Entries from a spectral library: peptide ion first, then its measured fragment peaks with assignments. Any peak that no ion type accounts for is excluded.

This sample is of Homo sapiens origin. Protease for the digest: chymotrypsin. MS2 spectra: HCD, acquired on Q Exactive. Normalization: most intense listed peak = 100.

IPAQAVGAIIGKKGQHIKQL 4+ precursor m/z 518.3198
1136.690 8.2 y10;
951.576 9.5 y8;
930.560 12.2 y18++;
895.040 10.7 y17++;
886.533 10.0 y17-NH3++;
831.014 47.1 y16++;
823.485 15.9 y7;
821.488 18.8 b9;
795.497 22.3 y15++;
745.961 49.2 y14++;
708.404 40.5 b8;
681.932 17.7 y12++;
680.414 11.9 a8;
653.060 21.8 y19+++;
638.394 9.3 y5;
625.390 89.0 y11++;
568.849 100.0 y10++;
554.343 10.3 y16+++;
540.335 7.2 y9++;
501.340 9.7 y4;
490.298 84.9 y19++++ 13C;
490.048 83.3 y19++++;
481.277 14.5 b5;
467.263 16.6 internal PAQAV;
454.958 8.1 y12+++;
417.263 25.4 y11+++;
410.241 6.9 b4;
388.256 23.5 y3;
368.192 32.9 internal PAQA;
299.171 7.9 internal QAV;
297.156 36.4 internal PAQ;
271.140 15.4 internal AQA;
260.160 22.6 y2;
243.133 18.2 y2-NH3;
242.150 29.8 y2-H2O;
211.144 15.2 b2;
183.149 16.7 a2;
132.102 14.6 y1
ID confidence: confident, 99%

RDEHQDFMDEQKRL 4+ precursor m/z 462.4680
919.471 13.1 y7;
788.427 29.5 y6;
781.323 13.5 b6;
771.394 7.3 y6-NH3;
673.397 16.8 y5;
666.294 7.2 b5;
646.803 24.4 y10-NH3++;
591.286 22.6 y9++;
587.732 51.7 b9++;
579.214 18.3 b9-NH3++;
544.359 23.0 y4;
538.237 54.6 b4;
533.771 17.0 y8++;
527.333 11.8 y4-NH3;
510.241 9.9 a4;
482.896 7.3 y11+++;
464.699 57.2 b7++;
460.235 18.0 y7++;
458.463 24.1 prec-NH3++++ 13C;
458.212 36.2 prec-NH3++++;
457.961 7.0 prec-H2O++++;
456.184 12.3 b7-NH3++;
416.298 33.0 y3;
401.178 45.4 b3;
391.165 100.0 b6++;
382.651 14.8 b6-NH3++;
373.185 10.5 a3;
333.650 20.1 b5++;
328.197 41.2 y5-H2O++;
288.203 16.9 y2;
272.135 37.8 b2;
269.621 19.3 b4++;
264.168 34.3 y4-NH3++;
263.101 7.8 internal DF;
235.108 16.3 internal DF-CO;
132.101 9.5 y1;
120.081 78.4 imm F
ID confidence: confident, 99%

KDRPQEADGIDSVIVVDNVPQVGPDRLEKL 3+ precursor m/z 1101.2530
2051.014 8.6 b19;
1837.919 8.1 b17;
1777.984 8.3 y16;
1678.902 10.9 y15;
1623.838 5.2 b15;
1579.836 13.6 y14;
1524.764 5.3 b14;
1521.770 4.6 b28++;
1464.815 8.5 y13;
1447.792 2.7 y13-NH3;
1411.674 5.5 b13;
1350.759 4.4 y12;
1322.675 3.5 b25++;
1294.599 2.8 b12-H2O;
1251.705 100.0 y11;
1225.579 6.7 b11;
1188.115 8.8 b22++;
1181.648 6.1 y22++;
1095.581 23.6 prec-NH3+++;
1095.248 7.3 prec-H2O+++;
1026.022 36.6 b19++;
1020.211 4.0 y28+++;
1017.515 3.6 b19-NH3++;
1017.032 2.7 b19-H2O++;
976.483 19.1 b18++;
967.979 4.2 b18-NH3++;
940.444 11.5 b8;
927.527 19.0 y8;
919.466 14.2 b17++;
889.492 3.3 y16++;
870.510 2.8 y7;
861.952 17.1 b16++;
839.957 3.3 y15++;
812.421 26.2 b15++;
803.908 3.6 b15-NH3++;
803.412 2.6 b15-H2O++;
790.430 2.9 y14++;
762.887 26.1 b14++;
732.909 10.9 y13++;
724.406 2.4 y13-NH3++;
706.343 18.0 b13++;
697.339 9.2 b13-H2O++;
675.890 3.2 y12++;
658.426 10.2 y5;
656.815 4.4 b12++;
647.801 3.4 b12-H2O++;
626.355 38.7 y11++;
617.852 2.7 y11-NH3++;
613.284 2.6 b11++;
400.228 7.4 b3;
389.237 2.7 y3;
329.146 4.2 internal QEA;
325.186 3.6 internal VPQ;
260.196 7.0 y2;
226.119 4.5 b2-H2O;
155.082 3.3 internal GP
ID confidence: confident, 99%